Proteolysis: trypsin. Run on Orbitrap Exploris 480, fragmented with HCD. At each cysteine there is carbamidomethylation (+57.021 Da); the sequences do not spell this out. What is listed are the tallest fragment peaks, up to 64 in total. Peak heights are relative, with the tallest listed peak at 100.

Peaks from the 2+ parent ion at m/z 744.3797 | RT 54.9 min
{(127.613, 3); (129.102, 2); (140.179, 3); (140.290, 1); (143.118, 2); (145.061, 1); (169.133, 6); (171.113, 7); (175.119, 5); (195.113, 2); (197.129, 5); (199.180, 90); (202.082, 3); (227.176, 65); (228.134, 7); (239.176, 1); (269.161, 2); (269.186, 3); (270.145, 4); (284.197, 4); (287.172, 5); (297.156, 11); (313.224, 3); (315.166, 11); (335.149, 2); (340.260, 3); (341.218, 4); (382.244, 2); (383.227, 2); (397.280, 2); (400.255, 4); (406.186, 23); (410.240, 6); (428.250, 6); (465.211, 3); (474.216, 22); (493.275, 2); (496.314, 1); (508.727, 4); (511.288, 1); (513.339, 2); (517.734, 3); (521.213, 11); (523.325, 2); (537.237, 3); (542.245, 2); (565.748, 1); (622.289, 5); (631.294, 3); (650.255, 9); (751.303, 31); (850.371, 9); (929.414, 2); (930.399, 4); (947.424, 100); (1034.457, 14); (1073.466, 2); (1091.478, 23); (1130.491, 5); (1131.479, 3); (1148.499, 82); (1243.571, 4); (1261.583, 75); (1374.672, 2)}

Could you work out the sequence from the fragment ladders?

In neutral form, the 2+ precursor at m/z 744.3797 has a mass of 1486.745 Da.

For the y series, read from the C-terminus and start from water plus a proton (19.018):
y1 175.119: +156.101 = R
y2 335.149: +160.030 = C(+57.02)
y3 406.186: +71.037 = A
y4 521.213: +115.027 = D
y5 650.255: +129.042 = E
y6 751.303: +101.048 = T
y7 850.371: +99.068 = V
y8 947.424: +97.053 = P
y9 1034.457: +87.033 = S
y10 1091.478: +57.021 = G
y11 1148.499: +57.021 = G
y12 1261.583: +113.084 = L/I
y13 1374.672: +113.089 = L/I
Going from the last y ion to the whole peptide (MH+): 113.08 = L/I

The b series goes from the N-terminus, and its starting value is a proton (1.007):
b2 227.176: +226.169 = tentatively L/I + L/I
b3 340.260: +113.084 = L/I
b4 397.280: +57.020 = G

The spectrum is assigned to IILGGSPVTEDACR, calculated mass 1486.745 Da. The mass differences alone cannot distinguish L from I.

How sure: almost certain, 99%
Marked peaks: y8 at 947.424; a2 at 199.180; y11 at 1148.499; y12 at 1261.583; b2 at 227.176; y6 at 751.303; y10 at 1091.478; y3 at 406.186; y8(2+) at 474.216; y9 at 1034.457; y4 at 521.213; LGGS internal at 315.166; y7 at 850.371; y5 at 650.255; LGG internal at 228.134; LG internal at 171.113; PV-28 internal at 169.133; y1 at 175.119; PV internal at 197.129; y11-18 at 1130.491; y12-18(2+) at 622.289; y12-18 at 1243.571; ILG internal at 284.197; y9-18(2+) at 508.727; y8-17 at 930.399; ILGG internal at 341.218; b3 at 340.260; y10-18(2+) at 537.237; y11-17 at 1131.479; GGS internal at 202.082; y12(2+) at 631.294; y8-18(2+) at 465.211; y9(2+) at 517.734; y2 at 335.149; b4 at 397.280; y13 at 1374.672; LG-28 internal at 143.118; b6-18 at 523.325; y10-18 at 1073.466; PVTED internal at 542.245; y8-18 at 929.414; y11-18(2+) at 565.748; GS internal at 145.061